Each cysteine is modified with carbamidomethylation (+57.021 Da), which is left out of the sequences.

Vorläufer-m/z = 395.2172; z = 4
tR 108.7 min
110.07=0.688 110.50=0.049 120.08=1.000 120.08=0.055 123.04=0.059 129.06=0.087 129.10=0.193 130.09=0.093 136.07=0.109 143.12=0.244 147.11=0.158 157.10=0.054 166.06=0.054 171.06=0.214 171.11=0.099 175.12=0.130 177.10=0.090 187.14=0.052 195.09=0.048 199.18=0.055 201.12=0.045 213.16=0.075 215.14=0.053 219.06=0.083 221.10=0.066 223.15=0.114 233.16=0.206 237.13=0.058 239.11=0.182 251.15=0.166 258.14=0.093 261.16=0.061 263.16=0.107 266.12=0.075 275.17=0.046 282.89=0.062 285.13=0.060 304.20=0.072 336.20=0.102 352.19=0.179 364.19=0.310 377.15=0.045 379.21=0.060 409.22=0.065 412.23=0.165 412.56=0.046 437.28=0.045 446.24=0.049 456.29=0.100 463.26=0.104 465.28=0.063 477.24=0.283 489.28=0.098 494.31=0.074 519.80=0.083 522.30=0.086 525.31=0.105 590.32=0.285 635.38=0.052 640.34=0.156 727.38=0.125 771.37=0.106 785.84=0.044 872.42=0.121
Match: AGLTHIITMDLHQK [high, 85%]; AGLTHLITMDLHQK [very low, 15%]
Mass alone cannot separate the I and L versions.
Mods: none
Formula: C69H116N20O20S
Calculated mass: 1576.8395 Da
Error: +0.1 ppm
Intensity explained: 32%
Bond coverage: 10 of 13
Precursor neutral mass: 1576.840 Da
Order not fixed by the main ion series: A1-G2, H5-I7
Fragment matches (best match): [(110.07, "imm(H)"), (129.06, "b2"), (129.10, "y1-H2O"), (130.09, "y1-NH3"), (147.11, "y1"), (258.14, "y2-NH3"), (263.16, "y4²⁺"), (275.17, "y2"), (352.19, "int LTH"), (379.21, "int LHQ"), (409.22, "int GLTH"), (412.23, "y3"), (412.56, "y10³⁺"), (446.24, "y11³⁺"), (465.28, "int LTHI"), (525.31, "y4"), (640.34, "y5"), (771.37, "y6"), (872.42, "y7")]

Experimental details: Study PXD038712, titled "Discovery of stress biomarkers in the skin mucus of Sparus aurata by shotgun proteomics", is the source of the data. Taxonomy: Sparus aurata. Conditions of this sample: material: skin mucus; treatment: hypoxia. Digestion protease: trypsin. Tandem mass spectra were obtained on Q Exactive.